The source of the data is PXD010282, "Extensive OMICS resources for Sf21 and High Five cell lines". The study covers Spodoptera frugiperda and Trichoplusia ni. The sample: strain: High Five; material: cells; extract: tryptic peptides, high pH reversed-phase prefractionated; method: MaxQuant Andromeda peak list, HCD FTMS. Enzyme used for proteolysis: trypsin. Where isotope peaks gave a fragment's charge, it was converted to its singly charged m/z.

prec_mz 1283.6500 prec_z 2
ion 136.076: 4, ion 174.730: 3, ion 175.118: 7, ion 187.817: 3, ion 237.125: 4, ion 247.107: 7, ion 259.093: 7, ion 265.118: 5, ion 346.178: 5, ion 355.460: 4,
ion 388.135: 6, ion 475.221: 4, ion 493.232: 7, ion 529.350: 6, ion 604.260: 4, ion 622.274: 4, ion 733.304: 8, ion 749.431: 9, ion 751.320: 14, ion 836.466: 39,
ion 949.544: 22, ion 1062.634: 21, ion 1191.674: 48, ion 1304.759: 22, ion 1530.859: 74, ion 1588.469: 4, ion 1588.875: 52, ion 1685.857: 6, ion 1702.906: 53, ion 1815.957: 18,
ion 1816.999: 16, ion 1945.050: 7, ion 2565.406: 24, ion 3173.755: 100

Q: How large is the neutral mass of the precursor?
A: (m/z − 1.00728) × 2 = 2565.285 Da.

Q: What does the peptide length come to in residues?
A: Length: 22 residues.

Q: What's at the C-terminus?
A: Arginine, written R.

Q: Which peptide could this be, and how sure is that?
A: {"YTVEEELDGPEIELLSGYQLLR": "secure, 99%"}

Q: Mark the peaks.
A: 136.076 (Imm-Y); 175.118 (y1); 237.125 (a2); 247.107 (b2-H2O); 259.093 (int(EE)); 265.118 (b2); 346.178 (b3-H2O); 388.135 (int(EEE)); 475.221 (b4-H2O); 493.232 (b4); 529.350 (y4); 604.260 (b5-H2O); 622.274 (b5); 733.304 (b6-H2O); 749.431 (y6); 751.320 (b6); 836.466 (y7); 949.544 (y8); 1062.634 (y9); 1191.674 (y10); 1304.759 (y11); 1530.859 (y13); 1685.857 (y15-NH3); 1702.906 (y15); 1945.050 (y17)